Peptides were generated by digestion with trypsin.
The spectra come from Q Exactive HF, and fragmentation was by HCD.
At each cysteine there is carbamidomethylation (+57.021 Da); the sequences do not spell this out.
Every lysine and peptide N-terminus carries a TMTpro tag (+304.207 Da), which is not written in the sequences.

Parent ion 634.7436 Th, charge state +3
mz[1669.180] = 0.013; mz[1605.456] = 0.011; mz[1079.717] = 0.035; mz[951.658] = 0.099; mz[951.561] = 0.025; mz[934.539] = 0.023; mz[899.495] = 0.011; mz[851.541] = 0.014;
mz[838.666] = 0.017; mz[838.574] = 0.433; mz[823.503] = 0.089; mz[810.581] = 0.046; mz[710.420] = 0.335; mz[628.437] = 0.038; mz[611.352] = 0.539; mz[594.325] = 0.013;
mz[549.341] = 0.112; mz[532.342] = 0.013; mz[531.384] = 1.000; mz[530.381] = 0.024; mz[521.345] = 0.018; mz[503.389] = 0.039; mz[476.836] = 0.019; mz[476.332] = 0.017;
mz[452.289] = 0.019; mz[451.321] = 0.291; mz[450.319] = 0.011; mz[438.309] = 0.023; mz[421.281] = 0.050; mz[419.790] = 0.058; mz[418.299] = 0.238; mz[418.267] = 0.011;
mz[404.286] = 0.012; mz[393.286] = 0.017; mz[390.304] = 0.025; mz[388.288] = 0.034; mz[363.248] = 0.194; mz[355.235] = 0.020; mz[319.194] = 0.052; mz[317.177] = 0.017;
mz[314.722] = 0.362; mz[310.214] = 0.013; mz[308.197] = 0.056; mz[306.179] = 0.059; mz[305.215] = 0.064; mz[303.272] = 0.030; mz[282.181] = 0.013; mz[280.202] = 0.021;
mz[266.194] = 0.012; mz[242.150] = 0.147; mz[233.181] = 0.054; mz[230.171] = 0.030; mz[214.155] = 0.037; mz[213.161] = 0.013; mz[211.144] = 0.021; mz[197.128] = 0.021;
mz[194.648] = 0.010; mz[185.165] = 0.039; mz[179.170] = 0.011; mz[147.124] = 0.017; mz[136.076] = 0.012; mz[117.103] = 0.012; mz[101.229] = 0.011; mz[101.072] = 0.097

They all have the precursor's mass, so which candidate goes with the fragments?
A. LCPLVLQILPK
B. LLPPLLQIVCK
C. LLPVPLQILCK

B, that is, LLPPLLQIVCK.

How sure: 99%
What each peak is: 531.38 [b2]; 611.35 [y2]; 838.57 [b5]; 710.42 [y3]; 451.32 [y1]; 418.30 [b1]; 242.15 [int LQ]; 549.34 [int PPLLQ]; 951.66 [b6]; 101.07 [imm. Q]; 823.50 [y4]; 305.22 [whole tag]; 306.18 [y2^2]; 308.20 [int LPP]; 421.28 [int LPPL]; 810.58 [a5]; 503.39 [a2]; 185.17 [int IV-CO]; 628.44 [b3]; 214.16 [int LQ-CO]; 1079.72 [b7]; 951.56 [y5]; 390.30 [a1]; 934.54 [y5-NH3]; 211.14 [int LP]; 355.24 [int LLQ]; 452.29 [int PLLQ]; 213.16 [int IV]; 594.33 [y2-NH3]